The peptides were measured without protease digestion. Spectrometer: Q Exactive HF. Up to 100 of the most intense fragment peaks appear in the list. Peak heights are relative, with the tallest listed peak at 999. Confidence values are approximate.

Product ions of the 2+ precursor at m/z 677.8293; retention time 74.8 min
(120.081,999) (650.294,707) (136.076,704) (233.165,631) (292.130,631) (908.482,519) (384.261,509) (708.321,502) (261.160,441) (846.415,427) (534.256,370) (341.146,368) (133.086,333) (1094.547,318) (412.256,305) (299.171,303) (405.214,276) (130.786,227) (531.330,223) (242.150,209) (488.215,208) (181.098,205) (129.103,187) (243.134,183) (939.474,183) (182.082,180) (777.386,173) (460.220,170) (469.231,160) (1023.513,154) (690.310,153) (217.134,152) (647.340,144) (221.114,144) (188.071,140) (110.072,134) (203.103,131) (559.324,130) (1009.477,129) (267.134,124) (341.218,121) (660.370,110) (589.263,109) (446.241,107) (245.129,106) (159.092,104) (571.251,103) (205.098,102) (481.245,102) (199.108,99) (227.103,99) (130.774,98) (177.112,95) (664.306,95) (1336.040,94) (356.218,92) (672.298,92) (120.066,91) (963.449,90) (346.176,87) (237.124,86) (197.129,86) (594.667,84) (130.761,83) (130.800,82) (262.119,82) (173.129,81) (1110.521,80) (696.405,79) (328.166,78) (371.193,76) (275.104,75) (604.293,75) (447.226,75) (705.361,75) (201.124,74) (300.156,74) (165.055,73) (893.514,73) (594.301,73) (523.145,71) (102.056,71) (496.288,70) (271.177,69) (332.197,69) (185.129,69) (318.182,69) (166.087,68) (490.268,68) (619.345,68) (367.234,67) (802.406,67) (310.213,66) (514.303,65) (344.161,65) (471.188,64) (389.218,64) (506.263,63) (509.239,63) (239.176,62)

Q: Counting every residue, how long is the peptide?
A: 11 residues in total.

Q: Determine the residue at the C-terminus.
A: Phenylalanine [F].

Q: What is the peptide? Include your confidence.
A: FPTYPVPHYSF 0.99

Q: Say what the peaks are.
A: {"166.087": "y1", "650.294": "y5", "846.415": "y7", "1009.477": "y8", "1110.521": "y9", "604.293": "y10++", "245.129": "b2", "346.176": "b3", "509.239": "b4", "705.361": "b6", "802.406": "b7", "939.474": "b8", "328.166": "b3-H2O", "217.134": "a2", "318.182": "a3", "481.245": "a4", "594.301": "internal-PVPHY", "110.072": "immonium H", "120.081": "immonium F", "136.076": "immonium Y"}
Another precursor seems to contribute: YQLEIPENFTT (2+, m/z 677.83): y1 120.066, y2 221.114, b2 292.130, b3 405.214, b4 534.256, b5 647.340, y6 708.321